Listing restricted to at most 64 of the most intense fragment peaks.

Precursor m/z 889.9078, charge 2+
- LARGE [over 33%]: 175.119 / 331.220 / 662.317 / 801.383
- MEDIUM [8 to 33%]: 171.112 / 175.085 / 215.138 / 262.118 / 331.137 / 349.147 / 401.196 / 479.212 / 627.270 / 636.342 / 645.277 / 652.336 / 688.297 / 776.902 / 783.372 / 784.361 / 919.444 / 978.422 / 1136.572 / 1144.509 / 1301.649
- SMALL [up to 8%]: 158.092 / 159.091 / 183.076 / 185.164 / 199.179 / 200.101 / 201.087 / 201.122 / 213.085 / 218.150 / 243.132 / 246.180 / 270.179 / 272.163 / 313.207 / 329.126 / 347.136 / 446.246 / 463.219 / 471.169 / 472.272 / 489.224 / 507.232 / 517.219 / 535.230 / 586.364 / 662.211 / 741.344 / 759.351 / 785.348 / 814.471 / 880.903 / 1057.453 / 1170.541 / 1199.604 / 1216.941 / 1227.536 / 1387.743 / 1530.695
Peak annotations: 175.119 = y1 +R, 331.220 = y2 +R, 446.246 = y3 +D, 801.383 = y6 +PEE, 759.351 = y13++, 262.118 = b2 +FN, 349.147 = b3 +S, 535.230 = b4 +W, 978.422 = b9, 158.092 = y1-NH3, 313.207 = y2-H2O, 783.372 = y6-H2O, 784.361 = y6-NH3, 1170.541 = y10-NH3, 331.137 = b3-H2O, 517.219 = b4-H2O, 507.232 = a4, 880.903 = prec-H2O++, 171.112 = internal GL, 213.085 = internal DP, 215.138 = internal LT, 471.169 = internal DPEE, 627.270 = internal PEEDR, 159.091 = W immonium
Best candidate: FNSWGLTGDPEEDRR - near certain
Chemical formula: C76H111N23O27
Source protein: Uncharacterized protein (SPO1044a, V5UYW2)
Position in protein: 8-22
Stretches of unproven order: F1-N2, G5-D9, P10-E12

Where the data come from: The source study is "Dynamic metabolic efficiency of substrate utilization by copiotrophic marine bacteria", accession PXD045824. The study's record names Alteromonas macleodii and Ruegeria pomeroyi DSS-3. Proteolysis was carried out with trypsin. Mass spectrometer used: Orbitrap Fusion.